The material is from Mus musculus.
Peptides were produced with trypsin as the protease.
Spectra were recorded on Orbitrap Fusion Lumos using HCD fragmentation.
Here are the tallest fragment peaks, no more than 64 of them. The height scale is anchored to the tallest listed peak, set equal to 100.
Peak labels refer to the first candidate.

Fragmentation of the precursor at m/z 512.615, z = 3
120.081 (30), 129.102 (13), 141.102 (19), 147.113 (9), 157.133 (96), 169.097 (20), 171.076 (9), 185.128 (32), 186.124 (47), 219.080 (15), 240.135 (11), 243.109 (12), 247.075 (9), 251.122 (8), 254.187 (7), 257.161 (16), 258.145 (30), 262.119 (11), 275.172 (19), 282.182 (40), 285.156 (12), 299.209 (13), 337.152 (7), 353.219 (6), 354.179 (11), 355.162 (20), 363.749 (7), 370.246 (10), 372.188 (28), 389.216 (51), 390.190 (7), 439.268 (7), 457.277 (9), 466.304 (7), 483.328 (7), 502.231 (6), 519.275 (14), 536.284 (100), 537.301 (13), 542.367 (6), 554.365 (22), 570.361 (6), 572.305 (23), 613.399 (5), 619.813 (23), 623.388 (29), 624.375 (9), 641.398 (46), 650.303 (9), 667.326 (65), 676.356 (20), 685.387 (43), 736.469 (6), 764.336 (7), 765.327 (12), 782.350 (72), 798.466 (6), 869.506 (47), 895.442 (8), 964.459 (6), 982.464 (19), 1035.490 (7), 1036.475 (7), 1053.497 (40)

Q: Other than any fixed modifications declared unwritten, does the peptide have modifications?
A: Yes, it carries carbamidomethylation on K4.

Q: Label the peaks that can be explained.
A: 147.113 is y1 +K | 275.172 is y2 +Q | 389.216 is y3 +N | 536.284 is y4 +F | 667.326 is y5 +M | 782.350 is y6 +D | 895.442 is y7 +L | 982.464 is y8 +S | 1053.497 is y9 +A | 619.813 is y10 2+ +K(+57.02) | 676.356 is y11 2+ +L | 185.128 is b2 +AL | 483.328 is b4 +LK(+57.02) | 554.365 is b5 +A | 641.398 is b6 +S | 869.506 is b8 +LD | 129.102 is y1-H2O | 257.161 is y2-H2O | 258.145 is y2-NH3 | 372.188 is y3-NH3 | 650.303 is y5-NH3 | 764.336 is y6-H2O | 765.327 is y6-NH3 | 964.459 is y8-H2O | 1035.490 is y9-H2O | 1036.475 is y9-NH3 | 466.304 is b4-NH3 | 623.388 is b6-H2O | 624.375 is b6-NH3 | 736.469 is b7-H2O | 157.133 is a2 | 613.399 is a6 | 219.080 is int. DM-CO | 243.109 is int. NQ | 247.075 is int. DM | 262.119 is int. FN | 299.209 is int. LK(+57.02) | 370.246 is int. LK(+57.02)A | 457.277 is int. LK(+57.02)AS | 120.081 is imm(F)

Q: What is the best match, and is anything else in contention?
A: ALLK(+57.02)ASLDMFNQK (0.90)

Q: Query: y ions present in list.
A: y1, y2, y3, y4, y5, y6, y7, y8, y9, y10 and y11.

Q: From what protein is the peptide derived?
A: Hydroxymethylglutaryl-CoA synthase, mitochondrial (Hmgcs2, P54869), residues 355 to 367.

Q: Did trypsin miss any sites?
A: Zero missed sites.